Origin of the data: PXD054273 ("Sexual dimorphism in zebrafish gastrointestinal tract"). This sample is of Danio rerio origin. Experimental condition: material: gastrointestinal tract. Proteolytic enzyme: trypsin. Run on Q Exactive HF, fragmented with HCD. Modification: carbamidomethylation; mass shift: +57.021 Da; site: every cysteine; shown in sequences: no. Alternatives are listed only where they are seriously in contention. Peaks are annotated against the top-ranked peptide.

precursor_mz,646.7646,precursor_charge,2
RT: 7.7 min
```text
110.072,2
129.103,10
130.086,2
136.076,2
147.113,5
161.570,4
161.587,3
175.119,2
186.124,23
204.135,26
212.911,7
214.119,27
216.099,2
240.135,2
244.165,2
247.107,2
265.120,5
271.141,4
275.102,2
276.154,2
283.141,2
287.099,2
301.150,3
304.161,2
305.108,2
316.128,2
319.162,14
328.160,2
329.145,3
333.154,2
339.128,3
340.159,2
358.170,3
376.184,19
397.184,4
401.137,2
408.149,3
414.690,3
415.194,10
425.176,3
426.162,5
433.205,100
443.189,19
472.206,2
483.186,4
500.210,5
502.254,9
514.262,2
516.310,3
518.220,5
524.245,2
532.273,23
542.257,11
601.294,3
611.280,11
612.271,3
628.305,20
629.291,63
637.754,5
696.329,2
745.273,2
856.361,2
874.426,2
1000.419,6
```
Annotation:
mz,ion
110.072,imm(H)
129.103,y1-H2O
130.086,y1-NH3
136.076,imm(Y)
147.113,y1
265.120,a2
275.102,b2-H2O
276.154,y2
340.159,y6-NH3++
472.206,y8++
502.254,y4
637.754,prec-H2O++
696.329,y6
856.361,y7
1000.419,y9
Plausible peptides:
#1 EYGSCGHPEEK, probability 0.90
Mods: only the fixed ones
Molecular formula: C53H77N15O21S
Calculated monoisotopic mass: 1291.5139 Da
Share of listed intensity explained: 11%
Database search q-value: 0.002
Protein match: thioredoxin-disulfide reductase (NADPH) (txnrd3, A0A8M1PCD1)
Species: Danio rerio
Precursor neutral mass: 1291.515 Da
Specificity: one end was not made by the enzyme